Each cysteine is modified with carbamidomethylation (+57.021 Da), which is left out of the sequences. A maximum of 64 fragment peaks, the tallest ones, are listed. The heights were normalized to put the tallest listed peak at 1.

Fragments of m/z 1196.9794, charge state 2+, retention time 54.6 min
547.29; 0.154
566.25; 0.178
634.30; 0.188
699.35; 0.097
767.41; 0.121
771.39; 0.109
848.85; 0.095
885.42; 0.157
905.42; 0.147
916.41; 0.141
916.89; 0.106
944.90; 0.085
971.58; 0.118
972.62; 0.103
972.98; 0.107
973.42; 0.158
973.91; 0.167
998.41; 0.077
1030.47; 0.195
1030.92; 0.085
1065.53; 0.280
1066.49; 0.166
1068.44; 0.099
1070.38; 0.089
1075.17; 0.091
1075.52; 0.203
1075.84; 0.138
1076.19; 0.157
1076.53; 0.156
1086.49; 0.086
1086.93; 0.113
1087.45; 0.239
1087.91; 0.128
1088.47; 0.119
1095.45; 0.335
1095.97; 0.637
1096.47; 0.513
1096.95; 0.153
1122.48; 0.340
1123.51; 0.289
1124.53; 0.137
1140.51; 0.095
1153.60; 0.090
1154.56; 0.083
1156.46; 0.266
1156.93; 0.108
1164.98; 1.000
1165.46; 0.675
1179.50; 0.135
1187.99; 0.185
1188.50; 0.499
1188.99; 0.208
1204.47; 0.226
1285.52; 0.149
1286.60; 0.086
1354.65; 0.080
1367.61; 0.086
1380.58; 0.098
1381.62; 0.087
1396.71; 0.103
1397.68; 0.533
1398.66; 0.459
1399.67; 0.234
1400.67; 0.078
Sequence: SMDSYLNQSYGM[Oxidation]DNHSGGGGGSR - very high
PTMs: oxidation on M12
Formula: C94H141N31O39S2
Precursor error: -0.1 ppm
Matched intensity: 16%
Backbone bonds with an ion: 11 of 22
Protein's organism: Homo sapiens
Neutral mass: 2391.944 Da
Order not fixed by the main ion series: S4-Y5, N7-S9, G11-D13, G17-R23
Fragment matches: 547.29 -> y7 | 634.30 -> y8 | 771.39 -> y9 | 885.42 -> y10 | 1204.47 -> y13 | 1367.61 -> y14 | 848.85 -> y17++ | 905.42 -> y18++ | 1030.47 -> y20++ | 1087.91 -> y21++ | 1153.60 -> y22++ | 566.25 -> b5-H2O | 998.41 -> a9 | 1187.99 -> precursor-H2O++

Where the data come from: Derived from Homo sapiens. The enzyme used for digestion was trypsin. Instrument: Orbitrap Fusion Lumos (fragmentation by HCD). Fragment masses are of low resolution, good to about 0.5 m/z.